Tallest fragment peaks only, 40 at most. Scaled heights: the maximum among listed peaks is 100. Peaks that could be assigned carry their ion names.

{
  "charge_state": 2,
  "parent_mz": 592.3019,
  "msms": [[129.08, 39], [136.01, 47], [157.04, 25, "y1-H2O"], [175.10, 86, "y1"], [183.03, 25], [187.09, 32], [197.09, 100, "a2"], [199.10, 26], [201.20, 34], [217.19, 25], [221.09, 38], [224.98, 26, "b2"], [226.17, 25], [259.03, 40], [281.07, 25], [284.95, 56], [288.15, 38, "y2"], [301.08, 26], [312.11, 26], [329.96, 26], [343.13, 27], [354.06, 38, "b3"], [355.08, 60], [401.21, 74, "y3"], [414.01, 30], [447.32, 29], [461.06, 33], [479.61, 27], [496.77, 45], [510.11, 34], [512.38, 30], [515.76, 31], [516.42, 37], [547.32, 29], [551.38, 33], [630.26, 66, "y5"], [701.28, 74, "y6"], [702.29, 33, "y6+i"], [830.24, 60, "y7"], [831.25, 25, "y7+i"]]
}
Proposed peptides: {"(-nh3)-QLEEANDLLR": "secure"}
Chemical formula: C50H82N14O19
Matched intensity: 41%
Backbone bonds with an ion: 7 of 9
From protein: Rho-associated protein kinase 1 (Rock1, Q63644)
Protein's organism: Rattus norvegicus
Neutral mass: 1182.589 Da

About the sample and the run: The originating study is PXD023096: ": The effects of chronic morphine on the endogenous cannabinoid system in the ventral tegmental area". Sample origin: Rattus norvegicus. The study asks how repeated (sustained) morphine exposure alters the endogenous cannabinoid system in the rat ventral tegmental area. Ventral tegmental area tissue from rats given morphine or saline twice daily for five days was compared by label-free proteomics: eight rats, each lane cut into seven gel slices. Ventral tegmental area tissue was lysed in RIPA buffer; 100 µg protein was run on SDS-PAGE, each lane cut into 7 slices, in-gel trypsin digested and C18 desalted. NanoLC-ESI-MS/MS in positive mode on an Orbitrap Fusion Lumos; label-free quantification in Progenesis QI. Sample details: strain: Sprague Dawley; material: ventral tegmental area tissue; extract: RIPA lysate, SDS-PAGE in-gel trypsin digest. Acquired on Orbitrap Fusion Lumos. Fragment tolerance: 0.5 m/z.